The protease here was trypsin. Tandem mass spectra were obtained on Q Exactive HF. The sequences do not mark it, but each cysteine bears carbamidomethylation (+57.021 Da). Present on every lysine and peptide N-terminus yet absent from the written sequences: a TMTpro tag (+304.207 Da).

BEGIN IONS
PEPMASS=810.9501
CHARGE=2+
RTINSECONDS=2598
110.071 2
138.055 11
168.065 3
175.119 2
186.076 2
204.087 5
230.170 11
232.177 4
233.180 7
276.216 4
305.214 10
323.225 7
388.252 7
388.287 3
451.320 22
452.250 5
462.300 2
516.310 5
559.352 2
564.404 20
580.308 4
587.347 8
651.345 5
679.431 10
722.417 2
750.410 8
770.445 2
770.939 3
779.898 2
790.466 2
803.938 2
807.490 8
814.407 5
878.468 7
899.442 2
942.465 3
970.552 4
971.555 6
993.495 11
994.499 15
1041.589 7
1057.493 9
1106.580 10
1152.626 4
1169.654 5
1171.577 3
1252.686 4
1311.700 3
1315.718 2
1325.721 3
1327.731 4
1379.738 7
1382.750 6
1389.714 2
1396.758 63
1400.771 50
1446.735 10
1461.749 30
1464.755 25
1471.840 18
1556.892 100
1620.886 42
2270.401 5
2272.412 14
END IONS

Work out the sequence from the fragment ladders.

The precursor ion at m/z 810.9501 carries charge 2+, so its neutral mass is 1619.886 Da.

From the C-terminus, the y series, with water plus one proton (19.018) as its origin:
y1 451.320: +432.302 = K(+304.21)
y2 564.404: +113.084 = L/I
y3 679.431: +115.027 = D
y4 807.490: +128.059 = Q
y5 970.552: +163.062 = Y
y6 1041.589: +71.037 = A
y7 1169.654: +128.065 = Q
From the last y ion to the whole peptide (MH+): 451.24 = M(+15.99) with the terminal +304.21

The b series goes from the N-terminus, and its starting value is a proton (1.007):
b1 452.250: +451.243 = M(+15.99) with the terminal +304.21
b2 580.308: +128.058 = Q
b3 651.345: +71.037 = A
b4 814.407: +163.062 = Y
b5 942.465: +128.058 = Q
b6 1057.493: +115.028 = D
Last b ion to whole peptide (MH+, less water): 545.39 = tentatively K(+304.21) + L/I, order unknown

The matched peptide is M[Oxidation]QAYQDIK, calculated mass 1619.884 Da. Telling L from I takes more than these masses.

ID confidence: 0.99
Peak annotations: y1 (451.320) | y2 (564.404) | y3 (679.431) | y4 (807.490) | y5 (970.552) | y6 (1041.589) | y7 (1169.654) | b1 (452.250) | b2 (580.308) | b3 (651.345) | b4 (814.407) | b5 (942.465) | b6 (1057.493) | y4-NH3 (790.466) | y7-NH3 (1152.626) | b2-CH4SO (516.310) | b3-CH4SO (587.347) | b4-CH4SO (750.410) | b5-CH4SO (878.468) | b6-CH4SO (993.495) | b7-CH4SO (1106.580) | p (1620.886) | whole tag (305.214)